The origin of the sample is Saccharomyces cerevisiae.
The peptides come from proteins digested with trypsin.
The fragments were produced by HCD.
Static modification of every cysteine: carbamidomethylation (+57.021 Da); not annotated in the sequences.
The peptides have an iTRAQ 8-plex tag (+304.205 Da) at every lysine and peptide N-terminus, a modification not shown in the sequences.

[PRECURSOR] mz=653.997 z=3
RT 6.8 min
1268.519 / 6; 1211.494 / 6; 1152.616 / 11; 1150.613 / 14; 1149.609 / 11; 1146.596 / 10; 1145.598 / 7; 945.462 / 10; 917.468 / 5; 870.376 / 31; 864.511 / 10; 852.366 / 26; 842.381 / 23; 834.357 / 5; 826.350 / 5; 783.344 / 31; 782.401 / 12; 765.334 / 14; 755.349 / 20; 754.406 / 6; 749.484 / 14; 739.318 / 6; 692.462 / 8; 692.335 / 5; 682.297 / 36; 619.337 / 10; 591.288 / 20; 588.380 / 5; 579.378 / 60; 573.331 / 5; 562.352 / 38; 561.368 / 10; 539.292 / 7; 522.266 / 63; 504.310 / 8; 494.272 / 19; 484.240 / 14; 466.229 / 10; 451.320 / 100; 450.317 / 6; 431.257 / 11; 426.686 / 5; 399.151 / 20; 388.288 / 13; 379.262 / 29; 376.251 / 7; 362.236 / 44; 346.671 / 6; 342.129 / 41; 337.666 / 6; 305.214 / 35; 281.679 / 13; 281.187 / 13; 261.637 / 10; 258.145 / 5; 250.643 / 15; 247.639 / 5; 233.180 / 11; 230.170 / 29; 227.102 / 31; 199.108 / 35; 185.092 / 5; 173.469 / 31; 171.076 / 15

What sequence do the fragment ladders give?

Neutral mass 1958.969 Da (precursor m/z 653.997, 3+).

y ions: C-terminus first, starting mass water plus a proton (19.018):
y1 451.320: +432.302 = K(+304.21)
y2 579.378: +128.058 = Q
y3 692.462: +113.084 = L/I
y4 749.484: +57.022 = G
y5 864.511: +115.027 = D
From the last y ion to the whole peptide (MH+): 1095.47 = a gap, left open

b fragments, read from the N-terminus, starting with one proton (1.007):
b1 362.236: +361.229 = G with the terminal +304.21
b2 522.266: +160.030 = C(+57.02)
b3 682.297: +160.031 = C(+57.02)
b4 783.344: +101.047 = T
b5 870.376: +87.032 = S
b 1211.494: +341.118 = a gap, left open
b 1268.519: +57.025 = G
(MH+ - H2O) less the final b ion: 673.45 = a gap, left open

From b 870.376, y 864.511 and the neutral mass: 226.10 = perhaps E + P (order unknown)

Partial sequence: GCCTS[gap 226.10]DGLQK. Each L may be isoleucine.

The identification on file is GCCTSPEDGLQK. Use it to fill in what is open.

226.10: PE, 226.095 by calculation
The whole peptide comes to 1958.965 Da, against 1958.969 measured.

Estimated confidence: 99%
Fragment assignments:
mz,ion
185.092,internal SP
199.108,internal PE-CO
227.102,internal PE
281.679,y_2-NH3^2
305.214,intact tag
342.129,internal PED
362.236,b_1
399.151,internal PEDG
451.320,y_1
494.272,a_2
522.266,b_2
561.368,y_2-H2O
562.352,y_2-NH3
579.378,y_2
682.297,b_3
692.462,y_3
749.484,y_4
755.349,a_4
765.334,b_4-H2O
783.344,b_4
842.381,a_5
852.366,b_5-H2O
864.511,y_5
870.376,b_5
1211.494,b_8
1268.519,b_9